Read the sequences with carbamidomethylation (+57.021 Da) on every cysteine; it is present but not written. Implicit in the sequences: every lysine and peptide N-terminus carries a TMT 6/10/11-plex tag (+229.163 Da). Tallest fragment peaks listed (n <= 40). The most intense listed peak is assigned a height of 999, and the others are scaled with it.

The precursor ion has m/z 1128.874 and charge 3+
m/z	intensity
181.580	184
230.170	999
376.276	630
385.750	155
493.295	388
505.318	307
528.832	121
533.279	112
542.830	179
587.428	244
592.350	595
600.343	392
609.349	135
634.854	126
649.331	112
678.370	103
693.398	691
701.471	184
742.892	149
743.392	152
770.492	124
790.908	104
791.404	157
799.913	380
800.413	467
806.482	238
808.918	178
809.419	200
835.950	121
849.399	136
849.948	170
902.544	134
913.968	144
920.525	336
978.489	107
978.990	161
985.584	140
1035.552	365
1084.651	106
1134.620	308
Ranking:
1. KNS(+79.97)NTVDSS(+79.97)ENVEEVVDNLTSEK (35%)
2. KNSNT(+79.97)VDSS(+79.97)ENVEEVVDNLTSEK (25%)
3. KNS(+79.97)NTVDS(+79.97)SENVEEVVDNLTSEK (25%)
4. KNSNT(+79.97)VDS(+79.97)SENVEEVVDNLTSEK (15%)
Too few site-determining ions to place the modification firmly.
Protein match: KS1 protein (PF3D7_1441100, Q8IL59) | Measured neutral mass: 3383.600 Da
Labelled peaks (top candidate):
230.17: tag ion
376.28: y(1)
385.75: b(3)-H3PO4^2+
493.30: b(5)-H3PO4^2+
505.32: y(2)
533.28: b(5)-H2O^2+
542.83: b(6)-H3PO4^2+
587.43: b(1)
592.35: y(3)
600.34: b(7)-H3PO4^2+
649.33: b(7)^2+
693.40: y(4)
701.47: b(2)
770.49: b(3)-H3PO4
806.48: y(5)
920.53: y(6)
985.58: b(5)-H3PO4
1035.55: y(7)
1084.65: b(6)-H3PO4
1134.62: y(8)

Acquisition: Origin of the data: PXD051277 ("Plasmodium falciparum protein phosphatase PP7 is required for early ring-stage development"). Origin (species): Plasmodium falciparum 3D7. The protein sample was treated with trypsin for digestion. Instrument: Orbitrap Eclipse; fragmentation: HCD.